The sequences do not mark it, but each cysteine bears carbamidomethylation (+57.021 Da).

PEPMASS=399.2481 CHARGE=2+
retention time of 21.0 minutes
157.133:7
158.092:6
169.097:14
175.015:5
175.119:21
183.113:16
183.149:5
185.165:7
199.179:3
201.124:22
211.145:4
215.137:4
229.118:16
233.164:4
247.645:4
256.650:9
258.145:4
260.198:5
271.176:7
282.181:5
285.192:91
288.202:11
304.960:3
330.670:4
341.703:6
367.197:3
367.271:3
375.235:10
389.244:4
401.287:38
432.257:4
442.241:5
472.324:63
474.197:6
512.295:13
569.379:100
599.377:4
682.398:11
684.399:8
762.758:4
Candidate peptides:
* IDPALLR (0.40)
* LDPALLR (0.40)
* LDPALIR (0.20)
Ions assigned for the leading candidate: 175.12 [y(1)] | 288.20 [y(2)] | 401.29 [y(3)] | 472.32 [y(4)] | 569.38 [y(5)] | 285.19 [y(5)++] | 684.40 [y(6)] | 229.12 [b(2)] | 158.09 [y(1)-NH3] | 271.18 [y(2)-NH3] | 201.12 [a(2)] | 169.10 [int PA] | 282.18 [int PAL]

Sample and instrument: Species: Nicotiana benthamiana. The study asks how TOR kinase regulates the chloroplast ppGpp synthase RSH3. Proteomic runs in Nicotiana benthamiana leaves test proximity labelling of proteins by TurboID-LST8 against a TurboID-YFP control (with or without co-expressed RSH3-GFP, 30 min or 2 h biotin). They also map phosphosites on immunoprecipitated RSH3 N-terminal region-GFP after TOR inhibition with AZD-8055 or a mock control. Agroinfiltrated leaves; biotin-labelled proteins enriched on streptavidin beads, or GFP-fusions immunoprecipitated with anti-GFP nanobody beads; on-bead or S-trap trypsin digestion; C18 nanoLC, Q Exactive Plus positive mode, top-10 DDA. Recorded for this sample: material: leaf; treatment: biotin labelling; extract: streptavidin enrichment of biotinylated proteins. Protease used: trypsin. Ion dissociation was performed by HCD.